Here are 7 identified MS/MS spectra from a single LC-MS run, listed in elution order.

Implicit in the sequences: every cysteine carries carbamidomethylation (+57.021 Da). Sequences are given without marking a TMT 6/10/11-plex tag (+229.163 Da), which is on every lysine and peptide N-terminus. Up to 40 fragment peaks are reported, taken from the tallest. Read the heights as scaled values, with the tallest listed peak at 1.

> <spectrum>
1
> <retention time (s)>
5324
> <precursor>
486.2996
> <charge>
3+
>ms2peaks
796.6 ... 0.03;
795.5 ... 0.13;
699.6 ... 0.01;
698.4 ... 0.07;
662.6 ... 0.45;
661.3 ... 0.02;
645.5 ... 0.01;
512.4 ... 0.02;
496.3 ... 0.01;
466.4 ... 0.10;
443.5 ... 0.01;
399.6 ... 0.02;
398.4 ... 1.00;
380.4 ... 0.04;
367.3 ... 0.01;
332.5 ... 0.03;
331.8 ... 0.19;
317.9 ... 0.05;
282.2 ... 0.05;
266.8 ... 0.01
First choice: HVPVPPELLAR
Assignment confidence: almost certain, 99%
Modified residues: only the fixed ones; Matched intensity: 92%; Backbone bonds with an ion: 5 of 10; Source protein: Proteasome subunit alpha type-3 (PAPYR_10612, A0ABQ8U9T7); Organism: Paratrimastix pyriformis
Peak annotations:
y7++ 398.4
b4 662.6
b4++ 331.8
y7 795.5
b2 466.4
y6 698.4
b3++ 282.2
b5++ 380.4
y7 isotope 796.6
y6 isotope 699.6
b1 367.3

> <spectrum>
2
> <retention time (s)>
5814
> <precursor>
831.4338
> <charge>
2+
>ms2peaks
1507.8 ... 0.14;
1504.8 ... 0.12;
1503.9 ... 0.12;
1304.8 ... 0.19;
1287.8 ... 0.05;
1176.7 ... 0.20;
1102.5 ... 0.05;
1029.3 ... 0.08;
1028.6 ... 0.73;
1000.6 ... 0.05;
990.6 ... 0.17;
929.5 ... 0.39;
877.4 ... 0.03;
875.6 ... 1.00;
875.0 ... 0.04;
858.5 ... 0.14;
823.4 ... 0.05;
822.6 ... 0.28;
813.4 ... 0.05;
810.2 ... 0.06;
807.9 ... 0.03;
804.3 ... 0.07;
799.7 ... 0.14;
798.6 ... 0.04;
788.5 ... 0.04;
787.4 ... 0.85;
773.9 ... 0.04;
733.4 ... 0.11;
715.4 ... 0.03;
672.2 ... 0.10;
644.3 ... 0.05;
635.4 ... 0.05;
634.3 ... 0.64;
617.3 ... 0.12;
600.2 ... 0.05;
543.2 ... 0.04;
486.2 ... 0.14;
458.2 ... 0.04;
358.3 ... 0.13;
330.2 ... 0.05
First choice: QQWDAAVPQSFR
Assignment confidence: almost certain, 99%
Modified residues: only the fixed ones; Matched intensity: 84%; Backbone bonds with an ion: 7 of 11; Source protein: Trehalase (PAPYR_6111, A0ABQ8UFV5); Organism: Paratrimastix pyriformis
Peak annotations:
y8 875.6
b4 787.4
b7 1028.6
y5 634.3
b6 929.5
parent-H2O++ 822.6
y10 1176.7
y11 1304.8
y9 990.6
b2 486.2
b5 858.5
b1 358.3
y5-NH3 617.3
y6 733.4
b3 672.2
y7 804.3
y11-NH3 1287.8
a3 644.3
y5 isotope 635.4
a7 1000.6
a1 330.2
b4 isotope 788.5
a2 458.2
y6-H2O 715.4

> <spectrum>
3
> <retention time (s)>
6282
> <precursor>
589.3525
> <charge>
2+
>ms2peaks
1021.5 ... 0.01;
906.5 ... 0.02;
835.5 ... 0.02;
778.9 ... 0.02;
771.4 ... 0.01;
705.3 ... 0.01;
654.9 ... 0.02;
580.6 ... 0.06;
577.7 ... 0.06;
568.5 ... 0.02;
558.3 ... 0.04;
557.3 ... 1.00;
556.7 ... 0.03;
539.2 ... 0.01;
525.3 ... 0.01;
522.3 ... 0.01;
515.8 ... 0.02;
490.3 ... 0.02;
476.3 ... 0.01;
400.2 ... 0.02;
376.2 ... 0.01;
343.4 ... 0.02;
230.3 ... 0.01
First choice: LFVGM(+15.99)LPR
Assignment confidence: highly likely, 90%
Modified residues: oxidation on M5; Matched intensity: 4%; Backbone bonds with an ion: 0 of 7; Source protein: RNA-binding protein BRN1 (PAPYR_11762, A0ABQ8U4S7); Organism: Paratrimastix pyriformis
Peak annotations:
parent-H2O++ 580.6

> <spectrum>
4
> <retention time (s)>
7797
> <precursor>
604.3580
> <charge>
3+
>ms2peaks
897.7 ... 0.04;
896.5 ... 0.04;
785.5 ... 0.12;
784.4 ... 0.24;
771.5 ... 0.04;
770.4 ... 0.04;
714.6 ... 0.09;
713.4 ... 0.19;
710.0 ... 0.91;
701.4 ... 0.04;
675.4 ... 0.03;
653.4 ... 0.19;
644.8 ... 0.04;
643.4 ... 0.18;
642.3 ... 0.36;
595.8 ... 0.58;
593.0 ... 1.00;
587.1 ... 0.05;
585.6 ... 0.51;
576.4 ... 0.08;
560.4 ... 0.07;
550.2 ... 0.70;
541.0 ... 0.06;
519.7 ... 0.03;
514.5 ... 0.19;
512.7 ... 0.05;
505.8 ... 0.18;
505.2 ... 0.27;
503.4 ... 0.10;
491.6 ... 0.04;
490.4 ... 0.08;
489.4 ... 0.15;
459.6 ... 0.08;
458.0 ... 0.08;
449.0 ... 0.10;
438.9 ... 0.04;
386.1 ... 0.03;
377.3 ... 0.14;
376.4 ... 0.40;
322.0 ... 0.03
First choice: AQTILGTLAAPLQER
Assignment confidence: highly likely, 90%
Modified residues: only the fixed ones; Matched intensity: 38%; Backbone bonds with an ion: 4 of 14; Source protein: 6-deoxyerythronolide-B synthase EryA1 (PAPYR_2110, A0ABQ8UUU9); Organism: Paratrimastix pyriformis
Peak annotations:
b9++ 550.2
b10++ 585.6
y5 642.3
b8-H2O++ 505.2
y7 784.4
b8++ 514.5
y6 713.4
y7 isotope 785.5
y6 isotope 714.6
b7++ 458.0
b9-H2O++ 541.0
b7-H2O 896.5

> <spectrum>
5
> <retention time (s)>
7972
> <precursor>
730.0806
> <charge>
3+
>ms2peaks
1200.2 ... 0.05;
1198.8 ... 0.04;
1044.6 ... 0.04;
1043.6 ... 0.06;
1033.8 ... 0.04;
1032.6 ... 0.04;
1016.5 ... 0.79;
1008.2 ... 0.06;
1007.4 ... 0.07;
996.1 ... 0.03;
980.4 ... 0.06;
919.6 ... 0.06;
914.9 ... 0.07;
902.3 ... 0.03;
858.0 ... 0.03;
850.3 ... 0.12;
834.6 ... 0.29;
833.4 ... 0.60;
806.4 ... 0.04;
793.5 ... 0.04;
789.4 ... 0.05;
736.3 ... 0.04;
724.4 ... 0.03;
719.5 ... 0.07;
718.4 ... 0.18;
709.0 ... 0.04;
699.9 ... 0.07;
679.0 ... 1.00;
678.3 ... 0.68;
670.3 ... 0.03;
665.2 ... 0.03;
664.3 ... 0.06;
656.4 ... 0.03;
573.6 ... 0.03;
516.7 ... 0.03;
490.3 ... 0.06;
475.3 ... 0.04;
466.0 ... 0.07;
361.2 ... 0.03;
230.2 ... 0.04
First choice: MELDDPLILLCNKR
Assignment confidence: almost certain, 99%
Modified residues: only the fixed ones; Matched intensity: 40%; Backbone bonds with an ion: 9 of 13; Source protein: Chaperonin 60 (PAPYR_10635, B0F464); Organism: Paratrimastix pyriformis
Peak annotations:
y9++ 678.3
b5 833.4
b4 718.4
y12++ 850.3
b4 isotope 719.5
b7 1043.6
b2 490.3
y5 919.6
y6 1032.6
b7 isotope 1044.6
y4 806.4
y11++ 793.5
y7++ 573.6
b1 361.2

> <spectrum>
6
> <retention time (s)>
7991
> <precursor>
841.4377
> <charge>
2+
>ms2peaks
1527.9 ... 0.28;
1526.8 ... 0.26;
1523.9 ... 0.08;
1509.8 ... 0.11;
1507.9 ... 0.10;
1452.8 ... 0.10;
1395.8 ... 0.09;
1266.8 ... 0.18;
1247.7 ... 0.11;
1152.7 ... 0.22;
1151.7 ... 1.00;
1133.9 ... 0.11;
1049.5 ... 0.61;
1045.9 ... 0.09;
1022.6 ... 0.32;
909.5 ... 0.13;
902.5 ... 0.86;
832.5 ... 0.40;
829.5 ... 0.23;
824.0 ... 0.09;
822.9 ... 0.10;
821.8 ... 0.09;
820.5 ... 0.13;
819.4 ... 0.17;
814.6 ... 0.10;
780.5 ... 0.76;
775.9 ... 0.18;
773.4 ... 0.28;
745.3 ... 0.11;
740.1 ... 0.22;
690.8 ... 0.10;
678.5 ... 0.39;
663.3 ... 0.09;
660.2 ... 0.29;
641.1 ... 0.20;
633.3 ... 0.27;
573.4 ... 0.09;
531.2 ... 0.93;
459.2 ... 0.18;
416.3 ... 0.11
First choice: GEDELEFPTFLR
Assignment confidence: almost certain, 99%
Modified residues: only the fixed ones; Matched intensity: 67%; Backbone bonds with an ion: 9 of 11; Source protein: F-box domain-containing protein (PAPYR_8058, A0ABQ8UIL6); Organism: Paratrimastix pyriformis
Peak annotations:
y9 1151.7
b3 531.2
b6 902.5
y6 780.5
b7 1049.5
parent-H2O++ 832.5
y8 1022.6
b4 660.2
b5 773.4
y5 633.3
y9 isotope 1152.7
y10 1266.8
y7 909.5
a5 745.3
b2 416.3
b9 1247.7
b11 1507.9
y11 1395.8

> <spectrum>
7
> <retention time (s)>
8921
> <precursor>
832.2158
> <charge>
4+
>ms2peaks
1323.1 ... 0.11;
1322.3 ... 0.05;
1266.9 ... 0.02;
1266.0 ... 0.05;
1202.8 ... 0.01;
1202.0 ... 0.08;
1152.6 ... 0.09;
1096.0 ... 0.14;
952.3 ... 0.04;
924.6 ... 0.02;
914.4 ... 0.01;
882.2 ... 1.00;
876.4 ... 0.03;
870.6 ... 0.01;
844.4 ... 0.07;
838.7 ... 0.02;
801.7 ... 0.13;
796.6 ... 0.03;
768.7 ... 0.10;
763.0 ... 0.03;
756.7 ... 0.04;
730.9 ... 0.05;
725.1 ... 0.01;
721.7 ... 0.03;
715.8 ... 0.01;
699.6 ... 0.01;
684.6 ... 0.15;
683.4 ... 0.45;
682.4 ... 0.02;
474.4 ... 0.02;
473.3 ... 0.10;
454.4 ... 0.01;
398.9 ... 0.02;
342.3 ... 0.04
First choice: ELGELVGELNNNPNCHGILVQLPLPK
Assignment confidence: highly likely, 90%
Modified residues: only the fixed ones; Matched intensity: 40%; Backbone bonds with an ion: 7 of 25; Source protein: Bifunctional protein FolD 2 (PAPYR_3253, A0ABQ8USU7); Organism: Paratrimastix pyriformis
Peak annotations:
y4 683.4
y4 isotope 684.6
b18++ 1096.0
y2 473.3
b20++ 1202.0
b21++ 1266.0
b22++ 1322.3
y24+++ 952.3
y4++ 342.3
y5 796.6
y2 isotope 474.4
y6 924.6
b6 870.6

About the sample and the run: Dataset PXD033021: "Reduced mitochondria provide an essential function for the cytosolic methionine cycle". Source organism: Paratrimastix pyriformis. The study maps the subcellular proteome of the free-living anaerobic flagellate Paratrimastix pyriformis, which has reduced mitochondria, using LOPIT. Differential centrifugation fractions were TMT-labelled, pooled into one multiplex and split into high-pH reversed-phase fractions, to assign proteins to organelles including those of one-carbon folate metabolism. Differential centrifugation fractions (9 pellets plus cytosol); SP3 trypsin digestion; TMT10plex labelling; pooled and high-pH reversed-phase fractionated into 8 fractions; nanoLC on 50 cm EASY-Spray column, Orbitrap Fusion SPS-MS3. Protein digestion was performed with trypsin. Fragmentation was carried out by CID, with Orbitrap Fusion as the instrument. Expect fragment mass errors of up to 0.5 m/z.